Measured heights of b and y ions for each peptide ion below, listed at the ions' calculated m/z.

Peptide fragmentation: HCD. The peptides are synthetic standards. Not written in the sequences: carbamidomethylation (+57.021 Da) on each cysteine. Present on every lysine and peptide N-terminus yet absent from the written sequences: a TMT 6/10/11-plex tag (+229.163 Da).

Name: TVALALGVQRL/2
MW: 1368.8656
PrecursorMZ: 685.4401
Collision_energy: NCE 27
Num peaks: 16
288.203 1 y2
331.218 1 b1
416.262 1 y3
430.286 1 b2
501.323 1 b3
515.330 1 y4
572.352 1 y5
614.407 1 b4
619.893 1 b10(2+)
685.436 100 y6
756.473 1 y7
798.529 1 b6
869.557 1 y8
940.594 1 y9
954.619 1 b8
1039.662 1 y10

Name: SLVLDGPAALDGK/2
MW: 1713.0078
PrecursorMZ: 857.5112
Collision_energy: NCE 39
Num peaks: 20
317.202 36 b1
376.276 13 y1
430.286 62 b2
433.297 100 y2
529.355 60 b3
548.324 17 y3
642.439 17 b4
661.408 16 y4
732.445 13 y5
757.466 73 b5
814.487 13 b6
900.535 16 y7
957.557 61 y8
982.577 5 b8
1053.614 8 b9
1072.584 13 y9
1166.698 4 b10
1185.668 14 y10
1281.725 6 b11
1284.736 4 y11

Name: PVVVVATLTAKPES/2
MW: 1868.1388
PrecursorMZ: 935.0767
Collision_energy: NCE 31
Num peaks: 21
332.145 7 y3
426.291 16 b2
525.360 25 b3
624.428 24 b4
689.403 13 y4
723.497 18 b5
760.440 8 y5
769.508 100 b11(2+)
794.534 12 b6
818.034 2 b12(2+)
861.488 13 y6
882.555 12 b13(2+)
895.581 7 b7
974.572 5 y7
1008.665 3 b8
1075.620 8 y8
1109.713 6 b9
1146.657 12 y9
1245.725 10 y10
1344.794 7 y11
1443.862 3 y12

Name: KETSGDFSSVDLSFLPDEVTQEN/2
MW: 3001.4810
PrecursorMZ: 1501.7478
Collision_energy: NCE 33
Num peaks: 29
133.061 11 y1
262.103 15 y2
390.162 13 y3
491.210 29 y4
587.428 19 b1
590.278 5 y5
716.471 15 b2
719.321 3 y6
806.417 100 b11(2+)
817.518 12 b3
862.959 55 b12(2+)
904.550 6 b4
906.475 74 b13(2+)
931.400 95 y8
961.572 4 b5
980.009 47 b14(2+)
1036.551 50 b15(2+)
1044.484 19 y9
1076.599 59 b6
1142.591 8 b17(2+)
1207.112 9 b18(2+)
1223.667 11 b7
1256.647 4 b19(2+)
1310.699 12 b8
1397.731 10 b9
1496.800 13 b10
1611.827 22 b11
1724.911 4 b12
1959.011 3 b14